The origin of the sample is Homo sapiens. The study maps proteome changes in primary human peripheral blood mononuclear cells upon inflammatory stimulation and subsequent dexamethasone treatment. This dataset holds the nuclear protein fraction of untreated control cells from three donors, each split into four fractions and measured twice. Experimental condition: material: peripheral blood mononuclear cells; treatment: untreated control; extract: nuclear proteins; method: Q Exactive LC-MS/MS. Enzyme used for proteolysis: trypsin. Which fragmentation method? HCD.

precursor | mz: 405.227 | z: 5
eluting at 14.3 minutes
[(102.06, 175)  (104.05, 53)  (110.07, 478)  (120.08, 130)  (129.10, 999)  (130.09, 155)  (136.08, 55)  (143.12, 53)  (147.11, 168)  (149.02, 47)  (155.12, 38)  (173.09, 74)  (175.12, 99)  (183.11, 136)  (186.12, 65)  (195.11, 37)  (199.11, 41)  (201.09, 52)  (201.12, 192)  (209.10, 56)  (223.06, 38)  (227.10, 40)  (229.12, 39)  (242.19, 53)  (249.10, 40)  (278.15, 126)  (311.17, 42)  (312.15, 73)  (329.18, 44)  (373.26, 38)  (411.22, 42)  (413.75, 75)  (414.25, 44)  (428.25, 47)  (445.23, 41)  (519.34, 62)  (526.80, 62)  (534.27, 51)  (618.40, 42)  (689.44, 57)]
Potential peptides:
- KAEVEGKDLPEHAVLKMK, 0.99
Formula: C89H152N24O27S | Monoisotopic mass: 2021.0979 Da | Matched intensity: 86% | Bonds covered: 9 of 17 | From protein: Heterogeneous nuclear ribonucleoprotein U (HNRNPU, Q00839) | Location: 620-637 | Order taken from the database: K1-E3, E5-L9, P10-E11, L15-K16
Peak annotations: imm(E) 102.06, imm(M) 104.05, imm(H) 110.07, y1-18 129.10, y1-17 130.09, y1 147.11, internal AE-28 173.09, b2-17 183.11, internal GK 186.12, y3-17^2 195.11, internal PE-28 199.11, internal AE 201.09, internal EV-28 201.12, internal HA 209.10, internal PE 227.10, internal EV 229.12, internal LK 242.19, y2 278.15, b3-18 311.17, b3-17 312.15, b3 329.18, b4-17 411.22, y7^2 413.75, b4 428.25, b12^3 445.23, y4 519.34, y9^2 526.80, internal PEHAV 534.27, y5 618.40, y6 689.44